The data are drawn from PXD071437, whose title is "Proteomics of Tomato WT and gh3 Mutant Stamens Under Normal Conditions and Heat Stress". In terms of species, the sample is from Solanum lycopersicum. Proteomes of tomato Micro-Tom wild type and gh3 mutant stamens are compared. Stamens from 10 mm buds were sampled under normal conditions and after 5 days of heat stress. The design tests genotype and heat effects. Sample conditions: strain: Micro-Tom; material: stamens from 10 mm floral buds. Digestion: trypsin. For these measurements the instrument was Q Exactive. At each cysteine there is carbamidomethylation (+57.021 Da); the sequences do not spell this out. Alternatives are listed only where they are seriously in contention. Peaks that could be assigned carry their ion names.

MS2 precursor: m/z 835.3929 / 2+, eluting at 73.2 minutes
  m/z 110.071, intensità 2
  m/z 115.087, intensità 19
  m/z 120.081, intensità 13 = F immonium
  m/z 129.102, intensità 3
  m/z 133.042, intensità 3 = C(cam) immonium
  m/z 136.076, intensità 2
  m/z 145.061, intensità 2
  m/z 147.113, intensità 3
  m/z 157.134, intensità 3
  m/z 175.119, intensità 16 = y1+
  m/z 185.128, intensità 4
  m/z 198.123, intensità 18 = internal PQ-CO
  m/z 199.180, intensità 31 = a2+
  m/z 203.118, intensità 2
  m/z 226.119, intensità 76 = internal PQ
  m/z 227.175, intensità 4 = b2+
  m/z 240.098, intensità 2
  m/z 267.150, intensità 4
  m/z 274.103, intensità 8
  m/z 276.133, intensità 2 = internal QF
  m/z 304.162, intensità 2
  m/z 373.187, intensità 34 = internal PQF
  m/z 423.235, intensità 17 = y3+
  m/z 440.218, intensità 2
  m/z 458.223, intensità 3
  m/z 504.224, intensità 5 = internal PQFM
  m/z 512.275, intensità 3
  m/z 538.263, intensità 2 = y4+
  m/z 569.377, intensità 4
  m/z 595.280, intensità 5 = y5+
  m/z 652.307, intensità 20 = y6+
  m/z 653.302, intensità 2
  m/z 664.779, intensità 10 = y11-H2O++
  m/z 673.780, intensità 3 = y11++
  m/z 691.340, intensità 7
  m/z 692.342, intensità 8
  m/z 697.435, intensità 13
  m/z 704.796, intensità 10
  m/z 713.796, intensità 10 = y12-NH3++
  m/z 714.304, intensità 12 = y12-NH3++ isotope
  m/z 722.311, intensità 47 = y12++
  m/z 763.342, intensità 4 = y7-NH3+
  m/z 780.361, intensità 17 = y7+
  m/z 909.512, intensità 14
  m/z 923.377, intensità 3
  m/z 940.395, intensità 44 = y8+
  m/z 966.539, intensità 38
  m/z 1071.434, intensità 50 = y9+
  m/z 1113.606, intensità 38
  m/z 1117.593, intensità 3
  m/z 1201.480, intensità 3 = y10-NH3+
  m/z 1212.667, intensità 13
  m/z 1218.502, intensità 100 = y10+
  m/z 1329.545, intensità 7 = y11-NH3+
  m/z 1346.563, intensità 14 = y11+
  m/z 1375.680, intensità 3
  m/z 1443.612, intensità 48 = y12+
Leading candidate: IIPQFMCQGGDFTR 0.99
Elemental formula: C73H112N20O21S2
Calculated monoisotopic mass: 1668.7752 Da
Share of listed intensity explained: 73%
Bonds covered: 11 of 13
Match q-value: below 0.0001
From protein: Peptidyl-prolyl cis-trans isomerase (LOC101251734, A0A3Q7IQ99)
Measured neutral mass: 1668.771 Da
Residues the ladder does not order: F12-T13
Further peaks fit a co-eluting peptide: LASGEVFGPDQPIALR (2+, m/z 835.45): b2+ 185.128, b5+ 458.223, y5+ 569.377, y6+ 697.435, y8+ 909.512, y9+ 966.539, y10+ 1113.606, y11+ 1212.667